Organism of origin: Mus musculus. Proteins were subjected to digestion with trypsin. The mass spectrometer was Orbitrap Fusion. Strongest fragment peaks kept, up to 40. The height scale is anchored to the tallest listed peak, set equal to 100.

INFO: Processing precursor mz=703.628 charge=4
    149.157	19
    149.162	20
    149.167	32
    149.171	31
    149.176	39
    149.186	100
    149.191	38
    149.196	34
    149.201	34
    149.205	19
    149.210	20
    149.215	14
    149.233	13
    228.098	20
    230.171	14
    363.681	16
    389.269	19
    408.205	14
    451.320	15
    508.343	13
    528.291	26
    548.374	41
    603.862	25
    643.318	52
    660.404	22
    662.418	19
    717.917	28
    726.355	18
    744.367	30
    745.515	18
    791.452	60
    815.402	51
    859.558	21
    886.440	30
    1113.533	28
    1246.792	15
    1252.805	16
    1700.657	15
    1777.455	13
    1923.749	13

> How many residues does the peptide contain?
Number of residues: 25.

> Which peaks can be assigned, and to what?
451.320 (y1) | 508.343 (y2) | 389.269 (y4²⁺) | 603.862 (y8²⁺) | 660.404 (y9²⁺) | 717.917 (y10²⁺) | 791.452 (y11²⁺) | 528.291 (b6) | 643.318 (b7) | 744.367 (b8) | 815.402 (b9) | 408.205 (b9²⁺) | 886.440 (b10) | 726.355 (b8-H2O) | 363.681 (b8-H2O²⁺) | 1113.533 (b13-H2O)

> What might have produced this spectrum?
RGTGGVDTAATGSVFDISNLDRLGK[+304.2071] 99%